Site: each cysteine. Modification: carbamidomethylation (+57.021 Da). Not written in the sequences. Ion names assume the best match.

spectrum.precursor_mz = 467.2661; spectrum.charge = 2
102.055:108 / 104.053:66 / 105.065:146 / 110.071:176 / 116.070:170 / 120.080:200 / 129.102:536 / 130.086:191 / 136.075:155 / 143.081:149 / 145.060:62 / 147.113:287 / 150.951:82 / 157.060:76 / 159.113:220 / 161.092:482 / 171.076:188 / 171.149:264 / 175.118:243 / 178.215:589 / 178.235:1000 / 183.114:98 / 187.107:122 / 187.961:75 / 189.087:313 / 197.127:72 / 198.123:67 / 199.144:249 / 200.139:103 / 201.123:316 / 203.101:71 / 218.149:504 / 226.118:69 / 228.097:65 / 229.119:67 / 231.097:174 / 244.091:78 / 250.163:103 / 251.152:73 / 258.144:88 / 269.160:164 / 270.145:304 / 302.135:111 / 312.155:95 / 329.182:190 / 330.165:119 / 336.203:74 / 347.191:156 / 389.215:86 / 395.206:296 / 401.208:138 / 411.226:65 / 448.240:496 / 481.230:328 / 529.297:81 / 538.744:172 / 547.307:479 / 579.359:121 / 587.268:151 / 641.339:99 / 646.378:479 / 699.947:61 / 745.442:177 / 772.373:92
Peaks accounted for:
- 129.102: y(1)-H2O+
- 218.149: y(2)+
- 448.240: y(4)+
- 161.092: a(2)+
- 646.378: y(6)+
- 547.307: y(5)+
- 201.123: y(2)-NH3+
- 189.087: b(2)+
- 270.145: b(3)-H2O+
- 147.113: y(1)+
- 130.086: y(1)-NH3+
- 329.182: y(3)-H2O+
- 171.076: b(2)-H2O+
- 745.442: y(7)+
- 347.191: y(3)+
- 330.165: y(3)-NH3+
- 302.135: internal TEA
- 102.055: imm(E)
- 200.139: y(2)-H2O+
- 529.297: y(5)-H2O+
Best hit: TSVVVTEAK
P(correct): 0.99
Next best: none
Precursor mass error: -0.2 ppm | Backbone bonds with an ion: 7 of 8 | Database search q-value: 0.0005 | Stretches of unproven order: T1-S2

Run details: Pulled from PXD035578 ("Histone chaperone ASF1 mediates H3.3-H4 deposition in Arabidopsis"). Sample origin: Arabidopsis thaliana. Experimental condition: strain: Col-0; method: IP-MS, 140 min gradient, Orbitrap. The sample was digested using trypsin. Fragmentation method: HCD.